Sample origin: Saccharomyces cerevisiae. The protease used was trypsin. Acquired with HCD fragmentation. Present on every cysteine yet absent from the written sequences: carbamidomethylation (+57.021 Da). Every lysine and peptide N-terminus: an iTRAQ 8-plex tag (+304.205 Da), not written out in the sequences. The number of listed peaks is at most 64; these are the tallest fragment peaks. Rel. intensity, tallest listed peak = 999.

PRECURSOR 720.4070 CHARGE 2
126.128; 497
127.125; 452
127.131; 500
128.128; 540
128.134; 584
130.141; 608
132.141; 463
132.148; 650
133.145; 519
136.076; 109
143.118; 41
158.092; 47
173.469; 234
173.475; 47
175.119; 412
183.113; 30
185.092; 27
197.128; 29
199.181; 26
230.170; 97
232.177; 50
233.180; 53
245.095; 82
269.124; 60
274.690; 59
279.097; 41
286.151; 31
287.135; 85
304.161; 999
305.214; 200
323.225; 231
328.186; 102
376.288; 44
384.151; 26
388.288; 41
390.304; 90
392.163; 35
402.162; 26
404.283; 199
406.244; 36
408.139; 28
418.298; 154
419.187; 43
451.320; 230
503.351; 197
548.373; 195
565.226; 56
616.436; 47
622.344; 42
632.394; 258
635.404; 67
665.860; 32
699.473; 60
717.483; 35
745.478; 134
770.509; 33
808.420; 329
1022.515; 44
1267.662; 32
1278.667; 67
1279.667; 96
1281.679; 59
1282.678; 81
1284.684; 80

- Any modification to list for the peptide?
  No, nothing to report.

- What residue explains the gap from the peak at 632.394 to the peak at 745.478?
  Gap: 113.084 | Match: leucine or isoleucine (L/I) | Residue mass: 113.084

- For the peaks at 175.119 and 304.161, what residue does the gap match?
  Spacing 129.042 -> glutamate (E), residue mass 129.043.

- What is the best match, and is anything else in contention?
  IVDLIYDER (confident, 99%)

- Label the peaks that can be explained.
  136.076 → immonium Y
158.092 → y1-NH3
175.119 → y1
286.151 → y2-H2O
287.135 → y2-NH3
304.161 → y2
305.214 → tag ion
328.186 → int(VDL)
390.304 → a1
402.162 → y3-NH3
408.139 → int(YDE)
418.298 → b1
419.187 → y3
565.226 → y4-NH3
632.394 → b3
717.483 → a4
745.478 → b4
808.420 → y6
1022.515 → y8

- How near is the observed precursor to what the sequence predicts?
  Theoretical m/z 720.4060; mass error +1.4 ppm.

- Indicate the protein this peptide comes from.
  Nitrosoguanidine resistance protein SNG1 (SNG1, P46950), residues 198 to 206.